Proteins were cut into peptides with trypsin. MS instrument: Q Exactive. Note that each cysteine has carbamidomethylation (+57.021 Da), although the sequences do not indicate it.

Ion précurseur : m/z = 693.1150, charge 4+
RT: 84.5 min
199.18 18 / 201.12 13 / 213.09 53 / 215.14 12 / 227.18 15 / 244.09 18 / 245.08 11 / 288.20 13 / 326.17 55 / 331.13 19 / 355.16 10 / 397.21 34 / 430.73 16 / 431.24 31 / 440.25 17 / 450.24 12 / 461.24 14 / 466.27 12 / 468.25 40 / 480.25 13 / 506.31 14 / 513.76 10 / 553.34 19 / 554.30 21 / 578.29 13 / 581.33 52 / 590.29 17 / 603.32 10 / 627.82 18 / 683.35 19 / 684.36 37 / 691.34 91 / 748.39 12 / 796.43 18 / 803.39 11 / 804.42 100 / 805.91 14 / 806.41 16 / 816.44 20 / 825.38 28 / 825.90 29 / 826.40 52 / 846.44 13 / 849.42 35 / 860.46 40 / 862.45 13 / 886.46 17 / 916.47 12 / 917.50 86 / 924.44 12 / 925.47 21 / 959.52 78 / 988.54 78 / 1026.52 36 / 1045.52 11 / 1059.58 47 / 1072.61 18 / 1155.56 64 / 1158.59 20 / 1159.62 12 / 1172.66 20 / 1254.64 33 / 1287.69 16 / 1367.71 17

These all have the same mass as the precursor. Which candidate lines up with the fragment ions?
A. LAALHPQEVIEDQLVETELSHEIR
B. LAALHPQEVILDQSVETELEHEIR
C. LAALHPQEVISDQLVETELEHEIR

Option C, LAALHPQEVISDQLVETELEHEIR.

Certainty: near certain, 99%
Matched peaks: y2 at 288.20, y4 at 554.30, y5 at 683.35, y6 at 796.43, y7 at 925.47, y8 at 1026.52, y8++ at 513.76, y9 at 1155.56, y9++ at 578.29, y10 at 1254.64, y10++ at 627.82, y11 at 1367.71, y11++ at 684.36, y12++ at 748.39, y13++ at 805.91, y14++ at 849.42, y22+++ at 862.45, b5 at 506.31, b8 at 860.46, b8++ at 430.73, b9 at 959.52, b10 at 1072.61, SDQ internal at 331.13, PQE internal at 355.16, y13++ isotope at 806.41